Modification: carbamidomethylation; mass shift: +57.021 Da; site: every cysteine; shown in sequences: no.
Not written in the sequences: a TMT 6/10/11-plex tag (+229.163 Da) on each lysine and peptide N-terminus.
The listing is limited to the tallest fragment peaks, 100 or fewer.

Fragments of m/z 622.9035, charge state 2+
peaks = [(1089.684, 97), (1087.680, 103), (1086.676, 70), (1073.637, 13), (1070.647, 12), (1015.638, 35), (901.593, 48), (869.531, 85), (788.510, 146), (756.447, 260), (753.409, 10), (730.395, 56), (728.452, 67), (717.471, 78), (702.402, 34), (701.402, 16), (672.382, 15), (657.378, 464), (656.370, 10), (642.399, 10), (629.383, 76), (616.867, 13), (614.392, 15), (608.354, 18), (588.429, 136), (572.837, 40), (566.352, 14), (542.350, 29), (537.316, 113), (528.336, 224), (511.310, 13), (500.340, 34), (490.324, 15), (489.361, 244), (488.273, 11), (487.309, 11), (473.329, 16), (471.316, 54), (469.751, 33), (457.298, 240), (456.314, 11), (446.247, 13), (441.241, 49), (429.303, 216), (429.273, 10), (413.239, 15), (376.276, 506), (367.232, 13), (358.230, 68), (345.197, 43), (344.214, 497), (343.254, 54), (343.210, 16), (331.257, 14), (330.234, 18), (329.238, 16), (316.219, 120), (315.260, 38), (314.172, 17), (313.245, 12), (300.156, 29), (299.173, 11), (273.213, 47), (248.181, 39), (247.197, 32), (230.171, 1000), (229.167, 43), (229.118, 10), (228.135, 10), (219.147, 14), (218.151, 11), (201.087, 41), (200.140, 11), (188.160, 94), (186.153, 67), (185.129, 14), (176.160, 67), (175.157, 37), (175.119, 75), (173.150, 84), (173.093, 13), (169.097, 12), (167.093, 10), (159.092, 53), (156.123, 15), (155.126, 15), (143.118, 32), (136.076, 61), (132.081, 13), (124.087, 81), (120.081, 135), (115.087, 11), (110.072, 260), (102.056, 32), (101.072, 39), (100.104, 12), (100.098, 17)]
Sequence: NIAEVIK (confident, 99%)
PTMs: only the fixed ones; Matched intensity: 64%; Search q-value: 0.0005; Protein: Leiomodin-2 (Lmod2, Q3UHZ5); Species: Mus musculus; Residues whose order the peaks leave open: none
Interpreted peaks: whole tag (230.171), y1 (376.276), b1 (344.214), b4 (657.378), b5 (756.447), y2 (489.361), b2 (457.298), b3 (528.336), a2 (429.303), y5 (788.510), y3 (588.429), a1 (316.219), b6 (869.531), y4 (717.471), a4 (629.383), a5 (728.452), y6 (901.593), internal-AE (201.087), a3 (500.340), E immonium (102.056), internal-AEV (300.156), internal-IAE (314.172), precursor-NH3++ (614.392), internal-IAEV (413.239), internal-IA (185.129), internal-AE-CO (173.093), b3-NH3 (511.310), internal-EV (229.118)

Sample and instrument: This sample is of Mus musculus origin. The sample: material: skeletal muscle. Proteins were cut into peptides with trypsin. Instrument = Q Exactive HF.